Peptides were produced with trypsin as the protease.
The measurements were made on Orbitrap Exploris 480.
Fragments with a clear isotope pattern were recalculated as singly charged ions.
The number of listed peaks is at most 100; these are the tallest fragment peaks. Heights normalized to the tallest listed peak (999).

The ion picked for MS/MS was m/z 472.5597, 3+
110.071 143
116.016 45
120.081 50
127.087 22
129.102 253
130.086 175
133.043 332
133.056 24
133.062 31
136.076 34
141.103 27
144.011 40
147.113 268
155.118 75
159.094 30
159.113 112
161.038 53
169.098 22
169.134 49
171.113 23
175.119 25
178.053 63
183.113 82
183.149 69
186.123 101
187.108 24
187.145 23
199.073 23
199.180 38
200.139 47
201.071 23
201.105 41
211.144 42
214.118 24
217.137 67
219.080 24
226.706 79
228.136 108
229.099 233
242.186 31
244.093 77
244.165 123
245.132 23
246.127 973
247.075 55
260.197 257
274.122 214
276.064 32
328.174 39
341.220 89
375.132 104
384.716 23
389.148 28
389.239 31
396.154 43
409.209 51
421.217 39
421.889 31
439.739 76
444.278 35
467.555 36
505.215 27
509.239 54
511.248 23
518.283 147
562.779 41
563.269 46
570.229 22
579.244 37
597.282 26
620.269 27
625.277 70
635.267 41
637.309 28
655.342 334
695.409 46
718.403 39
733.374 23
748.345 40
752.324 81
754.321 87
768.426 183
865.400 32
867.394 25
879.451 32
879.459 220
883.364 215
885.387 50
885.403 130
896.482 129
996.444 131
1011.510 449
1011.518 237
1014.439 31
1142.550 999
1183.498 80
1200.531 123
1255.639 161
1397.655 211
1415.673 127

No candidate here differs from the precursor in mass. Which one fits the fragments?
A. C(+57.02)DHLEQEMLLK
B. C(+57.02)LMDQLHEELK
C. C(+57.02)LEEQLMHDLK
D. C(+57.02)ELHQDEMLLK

(B)

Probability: 0.99
Ions assigned: {"110.071": "Imm-H", "129.102": "y1-H2O", "130.086": "y1-NH3", "133.043": "a1", "147.113": "y1", "217.137": "internal LM-CO", "219.080": "internal MD-CO", "242.186": "y2-H2O", "244.093": "internal DQ", "245.132": "internal LM", "246.127": "a2", "247.075": "internal MD", "260.197": "y2", "274.122": "b2", "328.174": "y5^2", "375.132": "internal MDQ", "384.716": "y6^2", "389.239": "y3", "396.154": "internal HEE", "439.739": "y7-H2O^2", "505.215": "b8-H2O^2", "509.239": "internal LHEE", "518.283": "y4", "562.779": "y9-H2O^2", "563.269": "y9-NH3^2", "570.229": "b9-NH3^2", "655.342": "y5", "768.426": "y6", "879.459": "y7-NH3", "896.482": "y7", "1011.510": "y8", "1142.550": "y9", "1255.639": "y10", "1415.673": "precursor"}